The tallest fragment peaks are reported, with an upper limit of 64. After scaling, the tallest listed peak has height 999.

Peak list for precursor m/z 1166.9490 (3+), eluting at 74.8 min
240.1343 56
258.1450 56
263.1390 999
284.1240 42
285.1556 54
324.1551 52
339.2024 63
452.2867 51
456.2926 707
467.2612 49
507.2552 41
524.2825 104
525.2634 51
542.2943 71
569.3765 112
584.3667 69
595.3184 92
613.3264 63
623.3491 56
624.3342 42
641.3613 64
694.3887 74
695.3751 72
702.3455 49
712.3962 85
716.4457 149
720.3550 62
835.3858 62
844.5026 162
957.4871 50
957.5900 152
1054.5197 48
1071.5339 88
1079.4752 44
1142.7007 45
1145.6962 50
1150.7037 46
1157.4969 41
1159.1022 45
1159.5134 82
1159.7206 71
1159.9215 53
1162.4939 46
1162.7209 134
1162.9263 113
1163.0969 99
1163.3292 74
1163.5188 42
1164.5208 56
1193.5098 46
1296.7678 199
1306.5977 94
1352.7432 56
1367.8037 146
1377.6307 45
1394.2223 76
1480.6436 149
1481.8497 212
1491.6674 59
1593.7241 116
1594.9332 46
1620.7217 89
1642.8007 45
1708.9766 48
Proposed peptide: GVTVNAVAPGFIATDM[Oxidation]TENLNAEPILQFIPLAR (0.90)
PTMs: oxidation on M16
Molecular formula: C157H252N40O48S
Monoisotopic mass: 3497.8228 Da
Error: +0.7 ppm
Explained intensity: 47%
Backbone bonds with an ion: 15 of 32
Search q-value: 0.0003
Protein's organism: Synechocystis sp.
Neutral mass: 3497.825 Da
Marked peaks: 240.1343 b3-H2O, 258.1450 b3, 285.1556 internal VNA, 339.2024 b4-H2O, 452.2867 internal PILQ, 456.2926 y4, 524.2825 b6-H2O, 525.2634 b6-NH3, 542.2943 b6, 569.3765 y5, 584.3667 y10++, 623.3491 b7-H2O, 624.3342 b7-NH3, 641.3613 b7, 694.3887 b8-H2O, 695.3751 b8-NH3, 712.3962 b8, 716.4457 y6, 844.5026 y7, 957.5900 y8, 1150.7037 y10-NH3, 1296.7678 y11, 1367.8037 y12, 1394.2223 y25++, 1481.8497 y13, 1594.9332 y14, 1708.9766 y15

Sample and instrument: The analysed material came from Synechocystis sp. PCC 6803 substr. GT-I. Proteins were cut into peptides with trypsin. Tandem mass spectra were obtained on Q Exactive HF by means of HCD fragmentation.